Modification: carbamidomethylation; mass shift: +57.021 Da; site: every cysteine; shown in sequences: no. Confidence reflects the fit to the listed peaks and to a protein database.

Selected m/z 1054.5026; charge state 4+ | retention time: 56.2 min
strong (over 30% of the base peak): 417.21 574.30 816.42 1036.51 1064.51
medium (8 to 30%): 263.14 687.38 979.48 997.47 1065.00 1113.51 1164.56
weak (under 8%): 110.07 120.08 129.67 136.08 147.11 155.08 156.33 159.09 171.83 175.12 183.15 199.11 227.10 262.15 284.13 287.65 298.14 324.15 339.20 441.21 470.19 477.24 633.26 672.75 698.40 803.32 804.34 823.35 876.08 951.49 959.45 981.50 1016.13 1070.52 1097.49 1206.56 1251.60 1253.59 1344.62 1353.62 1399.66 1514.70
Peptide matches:
#1 [Acetyl]-TSPEAGDYPSPLQPGELQSLPLGPEVDFSQGYELPGASSR (prob. 0.90)
Mods: acetylation on the N-terminus; Calculated monoisotopic mass: 4213.9968 Da; Precursor mass error: -3.7 ppm; Matched intensity: 54%; Bond coverage: 10 of 39; Source protein: Transcription factor Sp6 (SP6, Q3SY56); Protein's organism: Homo sapiens; Neutral mass: 4213.981 Da
Assignments:
| m/z | ion |
|---|---|
| 120.08 | immonium F |
| 136.08 | immonium Y |
| 155.08 | internal PG |
| 175.12 | y1 |
| 199.11 | internal PE-CO |
| 227.10 | internal PE |
| 262.15 | y2 |
| 284.13 | internal PGE |
| 287.65 | y6²⁺ |
| 298.14 | internal PEA |
| 339.20 | internal PLQ |
| 470.19 | internal PEAGD |
| 477.24 | y5 |
| 574.30 | y6 |
| 633.26 | internal PEAGDY |
| 687.38 | y7 |
| 816.42 | y8 |
| 979.48 | y9 |
| 1036.51 | y10 |
| 1164.56 | y11 |
| 1251.60 | y12 |

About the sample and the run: Source species: Homo sapiens. Fragmentation | HCD.